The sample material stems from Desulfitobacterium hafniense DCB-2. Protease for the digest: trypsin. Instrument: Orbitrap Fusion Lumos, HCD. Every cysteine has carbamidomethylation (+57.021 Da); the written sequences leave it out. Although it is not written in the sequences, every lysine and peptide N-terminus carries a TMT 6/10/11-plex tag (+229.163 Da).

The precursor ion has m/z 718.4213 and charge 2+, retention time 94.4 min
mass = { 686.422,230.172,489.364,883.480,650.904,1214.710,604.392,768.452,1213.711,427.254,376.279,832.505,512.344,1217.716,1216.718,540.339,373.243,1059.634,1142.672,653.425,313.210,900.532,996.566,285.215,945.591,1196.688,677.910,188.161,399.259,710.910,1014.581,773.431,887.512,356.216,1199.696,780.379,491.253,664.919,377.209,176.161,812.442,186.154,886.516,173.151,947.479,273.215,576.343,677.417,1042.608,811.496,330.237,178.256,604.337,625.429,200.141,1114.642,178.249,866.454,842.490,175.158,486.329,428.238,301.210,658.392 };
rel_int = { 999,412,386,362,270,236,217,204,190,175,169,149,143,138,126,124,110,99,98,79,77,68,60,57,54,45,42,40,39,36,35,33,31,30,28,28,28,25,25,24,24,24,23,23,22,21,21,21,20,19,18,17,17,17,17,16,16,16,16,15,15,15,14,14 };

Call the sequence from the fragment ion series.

For precursor m/z 718.4213 and charge 2+: neutral mass 1434.828 Da.

y series, read from the C-terminus, starting from water plus a proton (19.018):
y1 376.279: +357.261 = K(+229.16)
y2 489.364: +113.085 = L/I
y3 604.392: +115.028 = D
y5 832.505: +228.113 = a gap that may be D + L/I, or E + V, or M + P (this step gives no order)
y6 945.591: +113.086 = L/I
y7 1059.634: +114.043 = N
The last y ion falls 376.20 short of MH+, which corresponds to M(+15.99) with the terminal +229.16

From a start of one proton (1.007), the b ions read from the N-terminal end:
b1 377.209: +376.202 = M(+15.99) with the terminal +229.16
b2 491.253: +114.044 = N
b3 604.337: +113.084 = L/I
b(n) 947.479: +343.142 = residues left unassigned
The last b ion falls 470.35 short of MH+ minus water, which corresponds to a gap that may be K(+229.16) + L/I (this step gives no order)

From these steps alone: M[+15.9949]NL<gap 228.113>DLK. L = Leu or Ile.

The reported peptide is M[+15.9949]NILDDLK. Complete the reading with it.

Gap 228.113 -> LD (228.111)
Total: 1434.816 Da calculated, 1434.828 Da from the precursor.

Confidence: 0.99
Ion assignments:
tag ion	230.172
y1	376.279
b1	377.209
b2-CH4SO	427.254
y2	489.364
b2	491.253
b3-CH4SO	540.339
a3	576.343
b3	604.337
y3	604.392
b4-CH4SO	653.425
precursor-CH4SO(2+)	686.422
b5-CH4SO	768.452
y5	832.505
b6-CH4SO	883.480
y6	945.591
b6	947.479
b7-CH4SO	996.566
y7-NH3	1042.608
y7	1059.634